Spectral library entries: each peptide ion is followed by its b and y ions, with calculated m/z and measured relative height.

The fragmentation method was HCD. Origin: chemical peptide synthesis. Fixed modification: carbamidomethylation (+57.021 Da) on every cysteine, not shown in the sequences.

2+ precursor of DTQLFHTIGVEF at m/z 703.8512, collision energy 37
166.086	100	y1+
217.082	12	b2+
295.129	5	y2+
345.140	24	b3+
458.225	27	b4+
564.303	2	y5+
605.293	10	b5+
742.352	24	b6+
802.409	2	y7+
843.400	30	b7+
956.484	6	b8+
1013.505	42	b9+
1112.573	7	b10+
1241.616	2	b11+

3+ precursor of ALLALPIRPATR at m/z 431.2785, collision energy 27
175.119	2	y1+
185.128	13	b2+
298.213	3	b3+
405.751	13	y7++
462.293	12	y8++
497.811	47	y9++
554.353	100	y10++
610.896	3	y11++

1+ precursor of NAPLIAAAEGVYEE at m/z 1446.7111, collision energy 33
186.087	30	b2+
283.140	94	b3+
396.224	100	b4+
440.166	25	y3+
509.308	78	b5+
580.345	65	b6+
651.382	74	b7+
722.420	42	b8+
796.336	6	y7+
851.462	19	b9+
908.484	27	b10+
1007.552	8	b11+

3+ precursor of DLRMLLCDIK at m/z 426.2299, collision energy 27
147.113	18	y1+
193.113	7	b3++
229.118	3	b2+
258.634	4	b4++
260.197	51	y2+
268.131	4	y4++
324.673	5	y5++
375.224	10	y3+
385.219	42	b3+
516.260	43	b4+
524.786	22	y8++
535.254	100	y4+
581.328	8	y9++
629.344	87	b5+
648.339	54	y5+
742.428	13	b6+
761.423	9	y6+

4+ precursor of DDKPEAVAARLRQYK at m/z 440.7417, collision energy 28
147.113	2	y1+
231.061	5	b2+
293.129	2	b5++
328.648	3	b6++
335.870	2	y8+++
359.156	1	b3+
368.893	8	y9+++
392.572	8	y10+++
467.783	6	y7++
467.937	100	y12+++
503.301	62	y8++
510.635	28	y13+++
538.618	3	b14+++
548.978	16	y14+++
552.835	26	y9++
585.251	8	b5+
588.354	28	y10++
652.875	15	y11++
656.289	15	b6+
701.402	20	y12++

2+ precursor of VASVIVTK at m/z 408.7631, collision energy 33
147.113	40	y1+
171.113	69	b2+
248.160	100	y2+
258.145	35	b3+
347.229	81	y3+
357.213	8	b4+
460.313	54	y4+
470.297	12	b5+
559.381	14	y5+
569.366	2	b6+
646.413	97	y6+
717.451	72	y7+

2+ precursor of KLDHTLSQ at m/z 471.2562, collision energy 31
147.076	88	y1+
234.108	100	y2+
298.164	10	b5++
354.706	9	b6++
357.213	6	b3+
398.222	11	b7++
494.272	19	b4+
585.299	5	y5+
595.320	19	b5+
708.404	26	b6+
795.436	22	b7+
813.410	5	y7+

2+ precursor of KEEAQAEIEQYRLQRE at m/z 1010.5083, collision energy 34
258.145	14	b2+
304.162	11	y2+
387.187	17	b3+
432.220	12	y3+
458.225	14	b4+
545.304	28	y4+
586.283	14	b5+
617.831	19	y9++
657.320	12	b6+
682.352	7	y10++
701.405	4	y5+
717.870	10	y11++
781.900	8	y12++
786.363	26	b7+
794.902	3	b13++
817.418	100	y13++
858.931	4	b14++
864.469	6	y6+
881.940	86	y14++
899.447	11	b8+
936.982	49	b15++
992.527	30	y7+
1028.490	13	b9+
1121.570	7	y8+
1234.654	12	y9+

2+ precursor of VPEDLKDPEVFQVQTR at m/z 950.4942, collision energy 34
175.119	5	y1+
197.128	4	b2+
276.167	2	y2+
326.171	3	b3+
404.225	3	y3+
441.198	13	b4+
503.294	2	y4+
554.282	4	b5+
631.352	3	y5+
682.377	4	b6+
730.399	2	y12++
778.421	9	y6+
797.404	7	b7+
877.489	8	y7+
900.960	7	y15++
1006.532	4	y8+
1103.584	100	y9+
1122.568	2	b10+
1218.611	27	y10+
1346.706	11	y11+
1459.790	5	y12+
1703.860	4	y14+